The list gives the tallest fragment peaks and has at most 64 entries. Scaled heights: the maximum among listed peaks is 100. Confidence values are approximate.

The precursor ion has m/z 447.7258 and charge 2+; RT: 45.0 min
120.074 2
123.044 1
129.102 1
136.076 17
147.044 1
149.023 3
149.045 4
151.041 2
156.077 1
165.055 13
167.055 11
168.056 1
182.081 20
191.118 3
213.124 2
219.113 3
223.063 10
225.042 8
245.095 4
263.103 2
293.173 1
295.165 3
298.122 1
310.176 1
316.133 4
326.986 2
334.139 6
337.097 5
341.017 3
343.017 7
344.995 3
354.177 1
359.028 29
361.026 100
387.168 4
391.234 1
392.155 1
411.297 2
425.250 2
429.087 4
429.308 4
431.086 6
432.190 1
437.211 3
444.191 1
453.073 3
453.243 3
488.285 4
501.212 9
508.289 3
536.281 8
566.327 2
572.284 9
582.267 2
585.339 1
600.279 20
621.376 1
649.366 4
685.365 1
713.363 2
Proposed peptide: M(ox)PAAGGVLY
Match confidence: confident, 99%
Molecular formula: C40H63N9O12S
Error: +6.0 ppm
Share of listed intensity explained: 31%
Bonds covered: 7 of 8
Source protein: Hepatocyte growth factor-regulated tyrosine kinase substrate (HGS, O14964)
Residues: 573-581
Protein's organism: Homo sapiens
Marked peaks: [(136.076, "imm Y"), (182.081, "y1"), (245.095, "b2"), (295.165, "y2"), (298.122, "b3-18"), (316.133, "b3"), (354.177, "int(PAAGG)"), (387.168, "b4"), (437.211, "b6-64"), (444.191, "b5"), (453.243, "int(PAAGGV)"), (501.212, "b6"), (536.281, "b7-64"), (572.284, "a7"), (582.267, "b7-18"), (600.279, "b7"), (649.366, "b8-64"), (685.365, "a8"), (713.363, "b8")]

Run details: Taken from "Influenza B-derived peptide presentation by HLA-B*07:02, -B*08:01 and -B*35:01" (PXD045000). Source species: Homo sapiens. Sample conditions: strain: C1R.B*35:01; material: B-lymphoblastoid cells; genotype: transfected with HLA-B*35:01; treatment: uninfected; extract: HLA class I peptides immunopurified with W6/32 antibody; fraction: pool 7. Undigested sample; no protease applied. The experiment used Q Exactive as its mass spectrometer.